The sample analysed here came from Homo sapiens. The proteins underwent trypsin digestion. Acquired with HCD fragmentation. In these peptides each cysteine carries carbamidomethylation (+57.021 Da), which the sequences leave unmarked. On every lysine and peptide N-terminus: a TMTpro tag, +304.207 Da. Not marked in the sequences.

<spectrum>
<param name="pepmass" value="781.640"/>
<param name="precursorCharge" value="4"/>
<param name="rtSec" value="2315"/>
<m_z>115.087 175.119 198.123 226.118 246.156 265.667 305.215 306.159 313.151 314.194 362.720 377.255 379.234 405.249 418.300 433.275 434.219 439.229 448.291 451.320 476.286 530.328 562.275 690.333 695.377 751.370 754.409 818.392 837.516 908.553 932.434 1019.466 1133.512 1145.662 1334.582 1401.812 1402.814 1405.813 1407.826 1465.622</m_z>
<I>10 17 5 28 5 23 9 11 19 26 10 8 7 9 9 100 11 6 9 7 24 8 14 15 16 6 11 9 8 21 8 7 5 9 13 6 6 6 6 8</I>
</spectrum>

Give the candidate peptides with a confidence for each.
QPPPLAPQSPQGGVMGGSNSNQQQQMR [secure]

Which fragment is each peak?
175.119 y1 | 198.123 internal PQ-CO | 226.118 internal PQ | 305.215 cleaved tag | 306.159 y2 | 313.151 internal PQS | 379.234 internal PPLA | 405.249 internal PPPL | 433.275 b1 | 434.219 y3 | 439.229 internal PQGGV | 476.286 internal PPPLA | 530.328 b2 | 562.275 y4 | 690.333 y5 | 818.392 y6 | 837.516 b5 | 908.553 b6 | 932.434 y7 | 1019.466 y8 | 1133.512 y9 | 1334.582 y12 | 1465.622 y13

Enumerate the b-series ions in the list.
b1, b2, b5 and b6.

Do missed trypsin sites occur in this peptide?
No.

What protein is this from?
Transcriptional coactivator YAP1 (YAP1, P46937), residues 281 to 307.

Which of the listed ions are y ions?
y1, y2, y3, y4, y5, y6, y7, y8, y9, y12 and y13.